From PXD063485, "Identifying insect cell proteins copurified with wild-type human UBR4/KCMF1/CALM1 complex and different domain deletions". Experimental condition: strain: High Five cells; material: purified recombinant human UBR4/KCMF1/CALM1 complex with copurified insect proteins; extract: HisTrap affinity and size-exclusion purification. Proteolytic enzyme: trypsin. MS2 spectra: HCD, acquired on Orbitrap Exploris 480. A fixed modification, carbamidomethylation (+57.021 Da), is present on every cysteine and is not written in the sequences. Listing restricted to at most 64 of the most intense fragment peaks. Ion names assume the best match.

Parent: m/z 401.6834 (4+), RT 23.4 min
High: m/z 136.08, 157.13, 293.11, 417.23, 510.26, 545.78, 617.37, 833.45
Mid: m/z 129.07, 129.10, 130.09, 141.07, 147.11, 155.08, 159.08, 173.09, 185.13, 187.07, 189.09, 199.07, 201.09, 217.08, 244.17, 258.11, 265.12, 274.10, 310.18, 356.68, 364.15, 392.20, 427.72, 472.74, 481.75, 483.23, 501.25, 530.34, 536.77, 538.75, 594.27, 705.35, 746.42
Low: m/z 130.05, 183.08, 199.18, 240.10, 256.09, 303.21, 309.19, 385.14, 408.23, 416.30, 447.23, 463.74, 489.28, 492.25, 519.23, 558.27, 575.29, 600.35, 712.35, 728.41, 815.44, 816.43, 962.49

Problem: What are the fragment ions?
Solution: 147.11 -> y1 +K; 310.18 -> y2 +Y; 447.23 -> y3 +H; 575.29 -> y4 +Q; 712.35 -> y5 +H; 356.68 -> y5²⁺; 392.20 -> y6²⁺ +A; 427.72 -> y7²⁺ +A; 293.11 -> b2 +YE; 364.15 -> b3 +A; 129.10 -> y1-H2O; 130.09 -> y1-NH3; 558.27 -> y4-NH3; 483.23 -> y8-NH3²⁺; 265.12 -> a2; 136.08 -> Imm-Y

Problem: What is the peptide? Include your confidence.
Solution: YEAEEQAAHQHYK - confident

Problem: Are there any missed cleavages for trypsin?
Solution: There are none.

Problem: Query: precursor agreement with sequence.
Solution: The calculated value is m/z 401.6838, and the resulting error is -1.1 ppm.